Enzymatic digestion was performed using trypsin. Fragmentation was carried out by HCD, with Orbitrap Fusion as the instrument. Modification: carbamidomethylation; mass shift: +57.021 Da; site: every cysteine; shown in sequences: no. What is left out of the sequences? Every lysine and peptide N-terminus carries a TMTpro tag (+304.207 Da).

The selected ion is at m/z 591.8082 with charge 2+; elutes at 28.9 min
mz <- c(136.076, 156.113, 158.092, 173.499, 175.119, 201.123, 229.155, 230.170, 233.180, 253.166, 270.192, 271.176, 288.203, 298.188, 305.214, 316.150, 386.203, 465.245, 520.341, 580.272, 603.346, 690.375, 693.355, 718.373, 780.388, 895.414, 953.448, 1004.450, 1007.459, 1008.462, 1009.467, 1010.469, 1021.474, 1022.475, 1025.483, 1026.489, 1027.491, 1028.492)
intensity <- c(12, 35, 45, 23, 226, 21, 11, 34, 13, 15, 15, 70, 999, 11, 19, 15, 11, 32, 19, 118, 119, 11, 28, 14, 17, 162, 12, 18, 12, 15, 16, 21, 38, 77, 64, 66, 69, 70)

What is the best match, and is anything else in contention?
- CDLSDIR, 0.99

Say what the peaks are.
158.092: y1-NH3+
175.119: y1+
201.123: internal-LS
270.192: y2-H2O+
271.176: y2-NH3+
288.203: y2+
305.214: tag ion
316.150: internal-DLS
386.203: y3-NH3+
465.245: b1+
580.272: b2+
603.346: y5+
693.355: b3+
718.373: y6+
780.388: b4+
895.414: b5+